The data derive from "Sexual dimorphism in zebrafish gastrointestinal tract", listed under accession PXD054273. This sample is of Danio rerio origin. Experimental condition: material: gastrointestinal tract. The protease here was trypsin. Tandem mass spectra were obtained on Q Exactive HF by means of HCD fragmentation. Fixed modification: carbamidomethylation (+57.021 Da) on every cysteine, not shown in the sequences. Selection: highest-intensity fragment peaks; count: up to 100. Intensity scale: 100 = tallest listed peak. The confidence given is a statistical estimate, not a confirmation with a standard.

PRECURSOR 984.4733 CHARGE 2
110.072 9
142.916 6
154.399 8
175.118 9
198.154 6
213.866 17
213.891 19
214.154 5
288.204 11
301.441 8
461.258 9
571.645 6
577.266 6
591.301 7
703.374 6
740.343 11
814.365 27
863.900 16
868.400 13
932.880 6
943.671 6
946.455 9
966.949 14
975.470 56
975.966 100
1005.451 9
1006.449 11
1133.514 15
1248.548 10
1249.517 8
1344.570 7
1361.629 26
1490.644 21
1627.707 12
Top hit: QLVHELDQHQYCELR (confidence 99%)
PTMs: only the fixed ones; Calculated monoisotopic mass: 1966.9319 Da; Precursor mass error: +0.1 ppm; Matched intensity: 77%; Bond coverage: 12 of 14; Taxon: Danio rerio; Observed mass: 1966.932 Da; Order taken from the database: Q1-L2, C12-E13
Fragment ions: 175.118 [y1], 288.204 [y2], 577.266 [y4], 740.343 [y5], 868.400 [y6], 1005.451 [y7], 1133.514 [y8], 1248.548 [y9], 1361.629 [y10], 1490.644 [y11], 1627.707 [y12], 814.365 [y12^2+], 863.900 [y13^2+], 461.258 [b4-17], 703.374 [b6-17], 946.455 [b8-17], 214.154 [a2], 975.470 [parent-18^2+], 975.966 [parent-17^2+], 110.072 [imm. H], 1006.449 [y7 M+1]